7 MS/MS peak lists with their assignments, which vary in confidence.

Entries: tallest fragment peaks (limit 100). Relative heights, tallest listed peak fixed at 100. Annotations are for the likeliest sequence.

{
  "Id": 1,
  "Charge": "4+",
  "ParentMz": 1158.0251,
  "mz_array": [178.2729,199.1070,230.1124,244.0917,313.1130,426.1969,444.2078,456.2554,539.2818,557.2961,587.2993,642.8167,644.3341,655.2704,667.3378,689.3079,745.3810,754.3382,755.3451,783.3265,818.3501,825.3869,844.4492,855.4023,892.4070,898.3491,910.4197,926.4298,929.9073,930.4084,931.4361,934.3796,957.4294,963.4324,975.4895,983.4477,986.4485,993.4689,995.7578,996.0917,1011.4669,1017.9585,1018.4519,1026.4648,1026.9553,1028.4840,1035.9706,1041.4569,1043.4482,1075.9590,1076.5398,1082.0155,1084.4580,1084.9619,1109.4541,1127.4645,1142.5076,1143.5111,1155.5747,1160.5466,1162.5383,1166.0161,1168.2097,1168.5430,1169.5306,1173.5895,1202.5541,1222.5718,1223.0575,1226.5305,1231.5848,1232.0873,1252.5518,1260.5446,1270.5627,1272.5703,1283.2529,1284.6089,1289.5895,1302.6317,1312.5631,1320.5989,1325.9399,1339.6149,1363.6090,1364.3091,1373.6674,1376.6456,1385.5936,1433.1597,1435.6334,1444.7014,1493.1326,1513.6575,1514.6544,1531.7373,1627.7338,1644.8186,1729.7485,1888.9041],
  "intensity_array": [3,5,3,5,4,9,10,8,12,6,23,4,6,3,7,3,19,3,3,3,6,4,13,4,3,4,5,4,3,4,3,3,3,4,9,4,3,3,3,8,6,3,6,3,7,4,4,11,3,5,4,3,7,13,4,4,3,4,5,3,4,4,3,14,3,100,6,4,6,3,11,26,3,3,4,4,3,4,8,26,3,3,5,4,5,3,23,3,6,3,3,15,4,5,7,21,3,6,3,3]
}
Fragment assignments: 199.1070 int. TP, 230.1124 int. QT, 244.0917 b3-H3PO4, 444.2078 b5-H3PO4, 456.2554 y4, 587.2993 y11^2, 642.8167 y12-H2O^2, 644.3341 y6, 655.2704 b6, 745.3810 y7, 754.3382 int. PQRQED, 783.3265 b7, 844.4492 y8, 898.3491 b8, 975.4895 y9, 1076.5398 y10, 1082.0155 y21^2, 1084.4580 b19^2, 1084.9619 b19^2 M+1, 1109.4541 b10-H2O, 1127.4645 b10, 1155.5747 y11-H2O, 1168.2097 y33^3, 1173.5895 y11, 1222.5718 y24-H2O^2, 1223.0575 y24-H2O^2 M+1, 1231.5848 y24^2, 1232.0873 y24^2 M+1, 1302.6317 y12, 1339.6149 y26^2, 1373.6674 y13, 1444.7014 y14, 1493.1326 b27^2, 1531.7373 y15, 1644.8186 y16
Peptide call: SSS[Phospho]SLLQDQTPQRQEDATDPTTSSTNELSAAEPTMVTSTHATK
P(correct): 0.35
Could also be: SS[Phospho]SSLLQDQTPQRQEDATDPTTSSTNELSAAEPTMVTSTHATK (confidence 0.30); SSSS[Phospho]LLQDQTPQRQEDATDPTTSSTNELSAAEPTMVTSTHATK (confidence 0.25); S[Phospho]SSSLLQDQTPQRQEDATDPTTSSTNELSAAEPTMVTSTHATK (confidence 0.10)
The peaks do not settle the modification site.

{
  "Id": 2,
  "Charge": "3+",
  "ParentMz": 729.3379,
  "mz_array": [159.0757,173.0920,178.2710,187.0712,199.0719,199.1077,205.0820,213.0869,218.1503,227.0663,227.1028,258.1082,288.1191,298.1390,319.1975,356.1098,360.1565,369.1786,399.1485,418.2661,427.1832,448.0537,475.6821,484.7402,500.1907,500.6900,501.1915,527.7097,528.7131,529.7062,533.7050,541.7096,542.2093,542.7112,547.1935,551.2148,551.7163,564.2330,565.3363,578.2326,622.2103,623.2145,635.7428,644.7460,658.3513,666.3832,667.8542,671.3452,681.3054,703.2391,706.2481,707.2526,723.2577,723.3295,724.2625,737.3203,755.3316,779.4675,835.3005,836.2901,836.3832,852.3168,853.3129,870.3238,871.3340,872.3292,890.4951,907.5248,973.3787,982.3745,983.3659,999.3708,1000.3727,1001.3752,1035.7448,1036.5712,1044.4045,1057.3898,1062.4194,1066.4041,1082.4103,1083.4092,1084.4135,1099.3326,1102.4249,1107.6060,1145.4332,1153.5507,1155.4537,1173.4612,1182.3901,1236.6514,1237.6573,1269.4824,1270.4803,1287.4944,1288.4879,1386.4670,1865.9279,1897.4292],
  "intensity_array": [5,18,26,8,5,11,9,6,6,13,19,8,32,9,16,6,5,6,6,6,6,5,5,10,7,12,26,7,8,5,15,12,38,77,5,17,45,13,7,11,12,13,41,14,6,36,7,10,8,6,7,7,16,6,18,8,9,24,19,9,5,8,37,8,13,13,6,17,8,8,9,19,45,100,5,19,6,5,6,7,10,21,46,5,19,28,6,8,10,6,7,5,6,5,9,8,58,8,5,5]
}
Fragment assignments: 218.1503 y2, 319.1975 y3, 418.2661 y4, 547.1935 b5-H2O, 565.3363 y5, 658.3513 y12-H2O^2, 666.3832 y6, 723.3295 precursor-H2O^3, 755.3316 b8-H3PO4, 779.4675 y7, 835.3005 b8-H2O, 836.2901 b8-NH3, 853.3129 b8, 890.4951 y8-NH3, 907.5248 y8, 1036.5712 y9, 1107.6060 y10, 1236.6514 y11, 1237.6573 y11 M+1
Peptide call: QS[Phospho]PTASSNPEAEQITFVTAK
P(correct): 0.60
Could also be: QSPT[Phospho]ASSNPEAEQITFVTAK (confidence 0.25); QSPTAS[Phospho]SNPEAEQITFVTAK (confidence 0.10); QSPTASS[Phospho]NPEAEQITFVTAK (confidence 0.05)
The peaks do not settle the modification site.

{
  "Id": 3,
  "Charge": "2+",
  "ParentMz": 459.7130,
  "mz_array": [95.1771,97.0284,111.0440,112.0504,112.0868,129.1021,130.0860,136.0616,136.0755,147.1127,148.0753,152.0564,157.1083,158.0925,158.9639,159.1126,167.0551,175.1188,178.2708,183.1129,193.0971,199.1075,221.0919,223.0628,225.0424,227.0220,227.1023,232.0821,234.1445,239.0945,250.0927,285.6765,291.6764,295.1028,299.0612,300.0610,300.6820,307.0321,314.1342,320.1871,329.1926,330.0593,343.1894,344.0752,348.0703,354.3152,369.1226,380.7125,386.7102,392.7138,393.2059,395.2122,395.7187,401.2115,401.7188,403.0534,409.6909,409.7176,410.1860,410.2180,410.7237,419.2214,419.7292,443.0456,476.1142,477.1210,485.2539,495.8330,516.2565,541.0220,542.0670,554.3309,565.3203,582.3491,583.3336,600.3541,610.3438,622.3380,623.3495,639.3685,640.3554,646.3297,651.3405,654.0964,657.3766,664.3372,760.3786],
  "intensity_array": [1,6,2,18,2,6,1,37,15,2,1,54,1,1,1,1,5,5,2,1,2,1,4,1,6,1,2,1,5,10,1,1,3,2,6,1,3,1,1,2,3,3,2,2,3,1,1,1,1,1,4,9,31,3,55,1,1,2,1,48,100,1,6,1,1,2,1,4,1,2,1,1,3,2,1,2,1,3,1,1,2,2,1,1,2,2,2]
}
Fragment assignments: 112.0868 immonium R-NH3, 136.0755 immonium Y, 157.1083 y1-H2O, 158.0925 y1-NH3, 175.1188 y1, 193.0971 a2, 221.0919 b2, 300.6820 y5-H3PO4^2, 329.1926 y6-H3PO4^2, 410.7237 precursor-H3PO4^2, 600.3541 y5-H3PO4, 646.3297 b6-H3PO4, 657.3766 y6-H3PO4
Peptide call: YGSS[Phospho]LRR
P(correct): 0.55
Could also be: YGS[Phospho]SLRR (confidence 0.40)
The peaks do not settle the modification site.

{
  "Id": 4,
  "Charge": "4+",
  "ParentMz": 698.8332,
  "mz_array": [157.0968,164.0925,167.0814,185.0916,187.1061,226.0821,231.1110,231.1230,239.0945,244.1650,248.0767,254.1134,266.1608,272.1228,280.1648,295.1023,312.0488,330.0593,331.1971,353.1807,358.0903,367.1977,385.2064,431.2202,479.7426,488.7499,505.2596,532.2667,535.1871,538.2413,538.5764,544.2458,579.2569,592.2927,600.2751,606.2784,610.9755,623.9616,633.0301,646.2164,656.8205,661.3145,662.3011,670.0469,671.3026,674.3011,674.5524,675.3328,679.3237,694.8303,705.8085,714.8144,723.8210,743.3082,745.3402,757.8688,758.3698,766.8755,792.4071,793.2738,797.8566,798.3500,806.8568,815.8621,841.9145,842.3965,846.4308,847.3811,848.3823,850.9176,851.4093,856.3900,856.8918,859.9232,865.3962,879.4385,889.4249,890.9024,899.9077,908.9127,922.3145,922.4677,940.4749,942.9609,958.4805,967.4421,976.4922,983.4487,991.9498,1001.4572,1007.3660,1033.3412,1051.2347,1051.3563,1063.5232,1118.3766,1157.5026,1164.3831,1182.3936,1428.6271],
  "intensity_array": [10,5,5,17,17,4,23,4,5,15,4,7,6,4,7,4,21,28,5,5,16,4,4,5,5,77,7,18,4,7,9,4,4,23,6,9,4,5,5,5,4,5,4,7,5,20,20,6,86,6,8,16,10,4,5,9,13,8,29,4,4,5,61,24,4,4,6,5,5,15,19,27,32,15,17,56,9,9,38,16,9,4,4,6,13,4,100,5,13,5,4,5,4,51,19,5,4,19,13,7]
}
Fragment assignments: 157.0968 y3-H2O^2, 167.0814 int. SP-H2O, 185.0916 int. SP, 187.1061 int. SV, 244.1650 y2, 254.1134 int. SPS-H2O, 266.1608 b2, 272.1228 int. SPS, 331.1971 y3, 385.2064 int. SPSI, 431.2202 y9-H2O^2, 479.7426 y10-H2O^2, 488.7499 y10^2, 505.2596 y5, 532.2667 y11^2, 544.2458 b15^3, 579.2569 b10^2, 592.2927 y6, 606.2784 b17^3, 661.3145 y7-H2O, 662.3011 y7-NH3, 671.3026 b12-H2O^2, 674.3011 b5, 679.3237 y7, 714.8144 b13-H2O^2, 723.8210 b13^2, 745.3402 b6, 766.8755 b15-H3PO4^2, 792.4071 y8, 806.8568 b15-H2O^2, 815.8621 b15^2, 856.3900 b16-H2O^2, 856.8918 b16-NH3^2, 859.9232 b17-H3PO4^2, 865.3962 b16^2, 879.4385 y9, 899.9077 b17-H2O^2, 908.9127 b17^2, 922.4677 b9-H3PO4, 958.4805 y10-H2O, 976.4922 y10, 991.9498 b19-H2O^2, 1063.5232 y11, 1157.5026 b10, 1428.6271 b13-H2O
Peptide call: KHS[Phospho]QLASTSHTTSPSVSPSISSSSSPK
P(correct): 0.75
Could also be: KHSQLAS[Phospho]TSHTTSPSVSPSISSSSSPK (confidence 0.10)
The peaks do not settle the modification site.

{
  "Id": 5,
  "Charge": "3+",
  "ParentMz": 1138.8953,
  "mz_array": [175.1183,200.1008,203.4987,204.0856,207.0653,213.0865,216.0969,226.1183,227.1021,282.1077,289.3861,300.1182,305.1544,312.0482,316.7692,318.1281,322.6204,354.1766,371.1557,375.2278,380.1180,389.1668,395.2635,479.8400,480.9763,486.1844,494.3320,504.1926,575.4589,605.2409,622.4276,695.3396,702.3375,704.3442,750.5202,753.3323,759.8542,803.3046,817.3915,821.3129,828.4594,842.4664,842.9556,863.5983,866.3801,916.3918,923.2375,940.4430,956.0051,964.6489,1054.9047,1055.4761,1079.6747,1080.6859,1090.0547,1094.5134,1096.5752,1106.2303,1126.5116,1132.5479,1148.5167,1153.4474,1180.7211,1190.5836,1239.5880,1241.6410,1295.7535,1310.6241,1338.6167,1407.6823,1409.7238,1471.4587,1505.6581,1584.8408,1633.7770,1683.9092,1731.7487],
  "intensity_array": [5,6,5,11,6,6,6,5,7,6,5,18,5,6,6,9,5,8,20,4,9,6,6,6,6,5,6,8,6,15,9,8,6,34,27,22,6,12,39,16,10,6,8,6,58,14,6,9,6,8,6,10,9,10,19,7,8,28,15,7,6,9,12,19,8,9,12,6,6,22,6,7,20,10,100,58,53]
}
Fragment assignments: 175.1183 y1, 213.0865 b2-H2O, 227.1021 int. PE, 300.1182 b3-H2O, 318.1281 b3, 371.1557 b4-H2O, 389.1668 b4, 395.2635 int. PILA, 486.1844 b5-H2O, 494.3320 int. PILAV, 504.1926 b5, 605.2409 b6, 702.3375 y6-H3PO4, 704.3442 y13-H3PO4^2, 753.3323 y13^2, 803.3046 b8-H2O, 817.3915 y15-H3PO4^2, 821.3129 b8, 842.4664 b16^2, 842.9556 b16^2 M+1, 866.3801 y15^2, 916.3918 b9-H2O, 940.4430 y8-H3PO4, 1055.4761 y9-H3PO4, 1106.2303 precursor-H3PO4^3, 1126.5116 y10-H3PO4, 1153.4474 y9, 1190.5836 b11, 1239.5880 y11-H3PO4, 1310.6241 y12-H3PO4, 1407.6823 y13-H3PO4, 1505.6581 y13, 1584.8408 b15, 1633.7770 y15-H3PO4, 1683.9092 b16, 1731.7487 y15
Peptide call: [Acetyl]-STSADTDTIKKPILAVPEPALADTHS[Phospho]EEISR
P(correct): 0.90
Could also be: [Acetyl]-STSADTDTIKKPILAVPEPALADT[Phospho]HSEEISR (confidence 0.05)
The peaks do not settle the modification site.

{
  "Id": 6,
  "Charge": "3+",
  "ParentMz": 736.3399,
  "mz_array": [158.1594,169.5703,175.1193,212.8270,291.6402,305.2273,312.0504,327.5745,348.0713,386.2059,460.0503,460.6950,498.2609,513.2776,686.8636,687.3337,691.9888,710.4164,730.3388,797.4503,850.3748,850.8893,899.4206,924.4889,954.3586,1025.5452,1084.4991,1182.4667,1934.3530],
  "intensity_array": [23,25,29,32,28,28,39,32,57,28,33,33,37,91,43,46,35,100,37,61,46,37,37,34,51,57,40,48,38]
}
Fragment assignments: -
Peptide call: not identified

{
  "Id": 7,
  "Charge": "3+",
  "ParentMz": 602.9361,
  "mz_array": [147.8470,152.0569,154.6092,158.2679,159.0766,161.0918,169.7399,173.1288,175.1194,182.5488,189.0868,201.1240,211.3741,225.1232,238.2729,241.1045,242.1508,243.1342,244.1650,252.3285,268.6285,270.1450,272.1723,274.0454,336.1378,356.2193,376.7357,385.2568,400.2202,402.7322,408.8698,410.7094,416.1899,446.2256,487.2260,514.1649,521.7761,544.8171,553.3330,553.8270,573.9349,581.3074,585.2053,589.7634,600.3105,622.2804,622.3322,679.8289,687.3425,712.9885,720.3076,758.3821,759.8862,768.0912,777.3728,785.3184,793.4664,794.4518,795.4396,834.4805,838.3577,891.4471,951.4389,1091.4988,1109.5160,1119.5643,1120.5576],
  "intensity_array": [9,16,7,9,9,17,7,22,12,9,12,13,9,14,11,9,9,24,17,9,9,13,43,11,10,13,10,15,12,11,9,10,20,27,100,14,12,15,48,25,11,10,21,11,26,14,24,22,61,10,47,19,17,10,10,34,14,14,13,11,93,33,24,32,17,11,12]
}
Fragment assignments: -
Peptide call: no confident match

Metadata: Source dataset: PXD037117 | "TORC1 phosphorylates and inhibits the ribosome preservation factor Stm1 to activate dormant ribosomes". The study covers Saccharomyces cerevisiae and Homo sapiens. Which instrument? Orbitrap Fusion Lumos.